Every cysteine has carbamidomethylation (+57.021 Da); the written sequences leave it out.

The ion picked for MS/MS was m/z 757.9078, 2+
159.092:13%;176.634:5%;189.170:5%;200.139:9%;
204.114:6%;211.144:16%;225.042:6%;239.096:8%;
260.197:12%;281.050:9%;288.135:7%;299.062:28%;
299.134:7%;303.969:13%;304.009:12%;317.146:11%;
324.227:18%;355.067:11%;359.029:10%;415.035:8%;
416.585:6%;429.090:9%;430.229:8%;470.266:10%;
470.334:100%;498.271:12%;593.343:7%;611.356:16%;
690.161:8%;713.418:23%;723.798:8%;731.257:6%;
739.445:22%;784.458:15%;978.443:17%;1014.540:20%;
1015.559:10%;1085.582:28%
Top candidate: TTNIATEAPAVADIK
Confidence: 0.90
Modified residues: none
Molecular formula: C65H111N17O24
Monoisotopic mass: 1513.7988 Da
Error: +1.5 ppm
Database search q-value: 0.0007
Taxon: Danio rerio
Order not shown by the fragments: T1-N3, T6-E7, P9-D13, I14-K15
Fragment matches:
  260.20 y2
  299.13 b3-H2O
  317.15 b3
  430.23 b4
  713.42 y7
  784.46 y8
  1014.54 y10
  1085.58 y11

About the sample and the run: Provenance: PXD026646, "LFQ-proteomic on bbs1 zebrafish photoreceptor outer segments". Sample from Danio rerio. Experimental condition: material: photoreceptor outer segments (retina); genotype: wild type sibling; time: adult, 5 months; extract: sucrose gradient enriched outer segments. For digestion, trypsin was used. Instrument: Q Exactive HF; fragmentation: HCD.